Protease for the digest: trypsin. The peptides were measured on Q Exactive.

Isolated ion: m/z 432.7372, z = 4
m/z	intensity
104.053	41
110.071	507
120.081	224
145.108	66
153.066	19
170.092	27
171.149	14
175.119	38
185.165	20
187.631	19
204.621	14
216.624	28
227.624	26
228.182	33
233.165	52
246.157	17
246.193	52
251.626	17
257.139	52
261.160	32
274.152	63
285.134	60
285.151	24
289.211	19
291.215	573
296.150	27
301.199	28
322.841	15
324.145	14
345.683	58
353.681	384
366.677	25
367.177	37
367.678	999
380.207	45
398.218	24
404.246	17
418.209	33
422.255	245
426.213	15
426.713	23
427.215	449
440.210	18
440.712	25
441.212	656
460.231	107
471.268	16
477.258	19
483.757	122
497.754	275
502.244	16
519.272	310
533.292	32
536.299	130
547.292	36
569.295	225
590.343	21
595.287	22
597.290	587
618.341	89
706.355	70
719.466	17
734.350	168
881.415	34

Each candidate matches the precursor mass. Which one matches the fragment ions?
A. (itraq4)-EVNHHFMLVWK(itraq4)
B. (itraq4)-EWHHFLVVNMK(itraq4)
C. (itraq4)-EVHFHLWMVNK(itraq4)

Final answer: B, (itraq4)-EWHHFLVVNMK(itraq4). For the b and y ions, the match counts are 2 for A, 13 for B and 4 for C.

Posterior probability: 0.99
Matched peaks: 367.68: b4(2+), 441.21: b5(2+), 597.29: b3, 291.22: y1, 110.07: imm H, 519.27: y3-NH3, 497.75: b6(2+), 422.26: y2, 569.30: a3, 120.08: imm F, 734.35: b4, 536.30: y3, 460.23: b2, 618.34: y4-NH3, 706.36: a4, 145.11: whole tag, 274.15: b1, 285.13: int(HF), 233.17: int(FL-CO), 257.14: int(HF-CO), 104.05: imm M, 547.29: b7(2+), 881.42: b5, 261.16: int(FL), 296.15: int(WH-CO), 398.22: b8(3+), 404.25: y2-H2O, 246.16: a1, 324.15: int(WH)